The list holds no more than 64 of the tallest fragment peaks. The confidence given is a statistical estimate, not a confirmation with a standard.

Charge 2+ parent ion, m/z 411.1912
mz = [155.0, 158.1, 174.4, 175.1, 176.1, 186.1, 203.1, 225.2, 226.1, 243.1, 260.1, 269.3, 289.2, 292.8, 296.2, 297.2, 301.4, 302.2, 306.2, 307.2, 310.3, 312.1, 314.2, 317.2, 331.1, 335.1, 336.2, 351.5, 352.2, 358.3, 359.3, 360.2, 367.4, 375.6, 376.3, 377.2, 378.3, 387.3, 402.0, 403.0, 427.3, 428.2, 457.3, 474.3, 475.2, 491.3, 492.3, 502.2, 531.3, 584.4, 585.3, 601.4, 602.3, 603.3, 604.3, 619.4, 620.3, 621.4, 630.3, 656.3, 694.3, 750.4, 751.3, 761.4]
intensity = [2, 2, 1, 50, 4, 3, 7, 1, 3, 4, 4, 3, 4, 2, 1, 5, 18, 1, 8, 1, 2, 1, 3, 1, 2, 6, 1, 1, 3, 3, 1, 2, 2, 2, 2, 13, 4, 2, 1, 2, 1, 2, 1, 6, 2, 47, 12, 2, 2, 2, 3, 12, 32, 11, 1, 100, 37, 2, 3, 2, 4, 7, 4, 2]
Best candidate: AMQNAMR (confidence 99%)
Modifications: none
Monoisotopic mass: 820.3684 Da
Precursor error: -0.6 ppm
Matched intensity: 76%
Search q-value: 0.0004
Observed mass: 820.368 Da
Order taken from the database: M6-R7
Fragment assignments: 175.1 y(1) or a(2), 203.1 b(2), 289.2 y(2)-NH3, 306.2 y(2), 314.2 b(3)-NH3, 377.2 y(3), 378.3 y(3) isotope, 474.3 y(4)-NH3, 475.2 y(4)-NH3 isotope, 491.3 y(4), 492.3 y(4) isotope, 601.4 y(5)-H2O, 602.3 y(5)-NH3, 603.3 y(5)-NH3 isotope, 619.4 y(5), 620.3 y(5) isotope, 630.3 b(6)-NH3, 750.4 y(6), 751.3 y(6) isotope

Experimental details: Recorded for this sample: organism: enrichment culture (Acetobacterium wieringae and Comamonas sp.); material: cells; medium: H2/bicarbonate minimal medium; treatment: no isoprene; time: 10 days. The proteins had been digested by trypsin. Measured on Orbitrap Fusion Lumos (HCD). Fragments were measured at unit resolution, so match them within 0.5 m/z.